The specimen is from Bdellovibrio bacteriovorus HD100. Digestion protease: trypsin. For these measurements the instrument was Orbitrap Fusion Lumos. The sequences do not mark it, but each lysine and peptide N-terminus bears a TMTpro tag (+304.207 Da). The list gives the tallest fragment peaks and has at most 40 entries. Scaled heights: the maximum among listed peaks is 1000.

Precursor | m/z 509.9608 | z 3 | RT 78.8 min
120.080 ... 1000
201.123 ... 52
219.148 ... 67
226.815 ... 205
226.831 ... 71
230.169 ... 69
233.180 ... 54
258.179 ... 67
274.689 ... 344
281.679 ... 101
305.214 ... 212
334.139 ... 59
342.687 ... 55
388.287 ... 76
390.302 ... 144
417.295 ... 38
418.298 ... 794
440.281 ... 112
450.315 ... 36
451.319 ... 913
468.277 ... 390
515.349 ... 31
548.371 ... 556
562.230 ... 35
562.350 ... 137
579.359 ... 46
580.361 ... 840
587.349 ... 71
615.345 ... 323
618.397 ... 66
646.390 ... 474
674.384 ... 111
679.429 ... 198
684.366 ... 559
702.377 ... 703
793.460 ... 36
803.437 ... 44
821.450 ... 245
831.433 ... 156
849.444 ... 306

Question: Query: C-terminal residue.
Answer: Lysine [K].

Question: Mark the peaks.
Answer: y1 +K = 451.319; y2 +E = 580.361; y3 +V = 679.429; b1 +Y = 468.277; b2 +F = 615.345; b3 +S = 702.377; b4 +F = 849.444; y2-H2O = 562.350; y2-H2O(2+) = 281.679; b3-H2O = 684.366; b4-H2O = 831.433; a1 = 440.281; a2 = 587.349; a3 = 674.384; a4 = 821.450; immonium F = 120.080; intact tag = 305.214

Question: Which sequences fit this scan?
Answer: YFSFVEK
Confidence: 0.99

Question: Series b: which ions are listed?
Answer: b1, b2, b3 and b4.